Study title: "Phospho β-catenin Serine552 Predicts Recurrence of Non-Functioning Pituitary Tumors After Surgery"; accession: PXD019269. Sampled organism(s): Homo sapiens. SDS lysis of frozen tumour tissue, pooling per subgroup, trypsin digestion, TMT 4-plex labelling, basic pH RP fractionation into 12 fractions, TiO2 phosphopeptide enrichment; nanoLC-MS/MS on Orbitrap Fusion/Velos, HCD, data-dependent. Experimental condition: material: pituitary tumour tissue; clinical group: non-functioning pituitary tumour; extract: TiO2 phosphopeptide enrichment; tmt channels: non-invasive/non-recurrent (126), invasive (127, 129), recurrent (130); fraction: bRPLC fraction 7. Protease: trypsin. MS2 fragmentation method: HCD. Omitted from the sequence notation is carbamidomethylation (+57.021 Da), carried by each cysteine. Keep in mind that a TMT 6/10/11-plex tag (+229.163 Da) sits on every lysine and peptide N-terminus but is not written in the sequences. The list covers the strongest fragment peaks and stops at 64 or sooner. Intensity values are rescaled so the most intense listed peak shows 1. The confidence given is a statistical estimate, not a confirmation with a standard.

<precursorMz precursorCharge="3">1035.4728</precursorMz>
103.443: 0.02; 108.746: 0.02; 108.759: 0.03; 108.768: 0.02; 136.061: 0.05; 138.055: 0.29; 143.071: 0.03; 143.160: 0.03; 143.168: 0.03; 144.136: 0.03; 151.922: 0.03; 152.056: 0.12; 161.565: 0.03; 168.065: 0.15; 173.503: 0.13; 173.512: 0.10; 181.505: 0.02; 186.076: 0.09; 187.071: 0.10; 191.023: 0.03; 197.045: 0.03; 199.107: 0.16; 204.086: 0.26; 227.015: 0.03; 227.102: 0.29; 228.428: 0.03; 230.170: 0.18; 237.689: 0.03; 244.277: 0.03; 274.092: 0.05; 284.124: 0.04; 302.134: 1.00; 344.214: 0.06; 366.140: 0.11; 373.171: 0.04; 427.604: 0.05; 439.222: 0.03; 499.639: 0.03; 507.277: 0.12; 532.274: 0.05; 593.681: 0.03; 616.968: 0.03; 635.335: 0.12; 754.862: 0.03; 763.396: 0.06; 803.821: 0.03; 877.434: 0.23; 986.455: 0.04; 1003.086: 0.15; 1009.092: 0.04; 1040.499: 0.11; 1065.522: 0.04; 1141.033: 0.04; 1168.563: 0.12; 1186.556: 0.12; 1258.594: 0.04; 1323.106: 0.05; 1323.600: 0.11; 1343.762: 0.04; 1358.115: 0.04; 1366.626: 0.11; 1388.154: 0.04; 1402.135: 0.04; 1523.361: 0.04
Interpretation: NYQQNYQNSESGEKNEGSESAPEG
Posterior probability: 0.99
Mods: only the fixed ones; Chemical formula: C122[13C]8H196N34[15N]2O52; Bond coverage: 12 of 23; Species: Homo sapiens; Observed mass: 3103.397 Da; Cleavage: one end was not made by the enzyme; Residues the ladder does not order: N8-E16, G17-S18, P22-G24
Fragment assignments: 187.071 y2-H2O | 199.107 int. PE-CO | 227.102 int. PE | 230.170 intact tag | 284.124 y3-H2O | 302.134 y3 | 344.214 b1 | 373.171 y4 | 507.277 b2 | 635.335 b3 | 763.396 b4 | 877.434 b5 | 1040.499 b6 | 1168.563 b7 | 1186.556 b16(2+) | 1258.594 b18(2+) | 1323.106 b19(2+) | 1323.600 b19(2+) 13C | 1358.115 b20-NH3(2+) | 1366.626 b20(2+) | 1402.135 b21(2+)